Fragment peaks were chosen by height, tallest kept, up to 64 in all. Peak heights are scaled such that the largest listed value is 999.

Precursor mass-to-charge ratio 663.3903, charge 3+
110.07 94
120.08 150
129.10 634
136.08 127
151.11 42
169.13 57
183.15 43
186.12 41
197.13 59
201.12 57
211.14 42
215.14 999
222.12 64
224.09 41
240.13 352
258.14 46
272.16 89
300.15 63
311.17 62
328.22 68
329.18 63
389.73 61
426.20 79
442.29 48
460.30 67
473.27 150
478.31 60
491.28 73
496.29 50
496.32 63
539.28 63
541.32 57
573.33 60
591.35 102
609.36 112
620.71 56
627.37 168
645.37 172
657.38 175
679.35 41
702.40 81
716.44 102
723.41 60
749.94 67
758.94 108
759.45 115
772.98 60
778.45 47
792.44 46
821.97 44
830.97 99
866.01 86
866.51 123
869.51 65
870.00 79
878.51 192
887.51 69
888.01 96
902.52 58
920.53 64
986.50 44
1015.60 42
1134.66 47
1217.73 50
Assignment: EKADIALIKIDHQGKLPV (confidence 90%)
Modified residues: none | Chemical formula: C90H154N24O26 | Monoisotopic mass: 1987.1466 Da | Matched intensity: 49% | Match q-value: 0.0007 | Source protein: Serine protease HTRA1 (HTRA1, Q92743) | Neutral mass: 1987.149 Da | Order taken from the database: E1-K2, A6-I8, K9-D11, H12-K15, P17-V18
Assignments: 215.14: y2+, 328.22: y3+, 778.45: y7+, 389.73: y7++, 1134.66: y10+, 716.44: y13++, 772.98: y14++, 866.01: y16++, 258.14: b2+, 329.18: b3+, 830.97: b15++, 887.51: b16++, 197.13: y2-H2O+, 240.13: b2-H2O+, 311.17: b3-H2O+, 426.20: b4-H2O+, 539.28: b5-H2O+, 821.97: b15-H2O++, 878.51: b16-H2O++, 657.38: precursor-H2O+++, 183.15: internal-LP-CO, 186.12: internal-GK, 211.14: internal-LP, 300.15: internal-ADI, 110.07: imm(H), 866.51: y16++ iso1, 888.01: b16++ iso1

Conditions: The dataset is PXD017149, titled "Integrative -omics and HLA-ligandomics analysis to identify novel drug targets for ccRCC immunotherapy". The analysed material came from Homo sapiens. Experimental condition: material: tumor tissue; clinical group: clear cell renal cell carcinoma; extract: HLA class II peptides (Tü39 and L243 immunoprecipitation). These are peptides measured without any protease digest. The peptide ions were fragmented by HCD; the mass spectrometer was LTQ Orbitrap.